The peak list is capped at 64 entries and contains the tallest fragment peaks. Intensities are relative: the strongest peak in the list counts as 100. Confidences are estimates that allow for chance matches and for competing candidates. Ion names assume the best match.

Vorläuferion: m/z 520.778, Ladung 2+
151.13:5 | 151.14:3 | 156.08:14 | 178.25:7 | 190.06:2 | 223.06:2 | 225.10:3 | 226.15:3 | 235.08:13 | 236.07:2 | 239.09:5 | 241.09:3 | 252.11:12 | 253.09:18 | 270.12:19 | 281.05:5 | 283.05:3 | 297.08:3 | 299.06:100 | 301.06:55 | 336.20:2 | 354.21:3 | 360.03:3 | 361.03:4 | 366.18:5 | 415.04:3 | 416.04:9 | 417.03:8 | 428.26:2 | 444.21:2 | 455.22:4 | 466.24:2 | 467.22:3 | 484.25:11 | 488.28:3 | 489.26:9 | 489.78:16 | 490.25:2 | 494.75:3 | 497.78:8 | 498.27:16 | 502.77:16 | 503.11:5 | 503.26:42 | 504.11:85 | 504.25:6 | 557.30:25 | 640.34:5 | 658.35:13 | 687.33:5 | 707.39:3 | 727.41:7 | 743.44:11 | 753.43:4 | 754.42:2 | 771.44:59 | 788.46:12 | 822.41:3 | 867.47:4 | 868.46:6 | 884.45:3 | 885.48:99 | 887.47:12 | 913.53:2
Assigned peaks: 156.08 is y1 | 252.11 is y2-H2O | 253.09 is y2-NH3 | 270.12 is y2 | 366.18 is y3-NH3 | 428.26 is b4 | 466.24 is y4-H2O | 467.22 is y4-NH3 | 484.25 is y4 | 557.30 is b5 | 640.34 is b6-H2O | 658.35 is b6 | 743.44 is a7 | 753.43 is b7-H2O | 771.44 is b7 | 867.47 is b8-H2O | 868.46 is b8-NH3 | 884.45 is y8 | 885.48 is b8
Proposed sequence: RLSAETINH
Certainty: confident
Lower-ranked matches: -
Mods: none | Explained intensity: 39% | Cleavages seen: 6 of 8 | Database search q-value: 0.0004 | From protein: Ubiquitin-like modifier-activating enzyme 7 (UBA7, P41226) | Order not shown by the fragments: L2-A4

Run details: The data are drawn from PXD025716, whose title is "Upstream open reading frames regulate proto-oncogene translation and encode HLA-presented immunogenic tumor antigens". The sample is from Homo sapiens. Experimental condition: material: CD34-enriched hematopoietic progenitor cells from mobilized blood; clinical group: benign (no hematological malignancy); extract: HLA class I peptides (W6/32 immunoaffinity); method: nano-LC-MS/MS, Orbitrap Fusion Lumos, CID, positive. Protease treatment was omitted before the peptides were measured. Fragmentation used: CID.